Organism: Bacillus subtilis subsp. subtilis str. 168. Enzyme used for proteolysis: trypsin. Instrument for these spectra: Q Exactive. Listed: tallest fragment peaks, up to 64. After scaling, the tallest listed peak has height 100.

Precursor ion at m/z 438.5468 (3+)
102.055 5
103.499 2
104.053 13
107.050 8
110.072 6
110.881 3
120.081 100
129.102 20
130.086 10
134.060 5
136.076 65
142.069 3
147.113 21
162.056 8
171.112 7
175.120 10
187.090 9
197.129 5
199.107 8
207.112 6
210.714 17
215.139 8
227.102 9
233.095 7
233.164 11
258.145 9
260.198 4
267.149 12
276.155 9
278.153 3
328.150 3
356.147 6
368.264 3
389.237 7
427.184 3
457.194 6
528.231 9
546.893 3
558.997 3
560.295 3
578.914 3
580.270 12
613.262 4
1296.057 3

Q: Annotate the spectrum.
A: {"102.055": "imm E", "129.102": "y(1)-H2O", "130.086": "y(1)-NH3", "136.076": "imm Y", "147.113": "y(1)", "171.112": "a(2)", "199.107": "b(2)", "258.145": "y(2)-H2O", "276.155": "y(2)", "328.150": "b(3)", "356.147": "int. PEE", "389.237": "y(3)", "427.184": "int. PEEA", "457.194": "b(4)", "528.231": "b(5)"}

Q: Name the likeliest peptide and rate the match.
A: TPEEAYAYLEK
How sure: firm
Other contenders: none close

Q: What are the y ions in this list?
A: y1, y2 and y3.

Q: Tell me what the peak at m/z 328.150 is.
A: That peak, m/z 328.150, is b(3): the first 3 residues (TPE), charge 1+.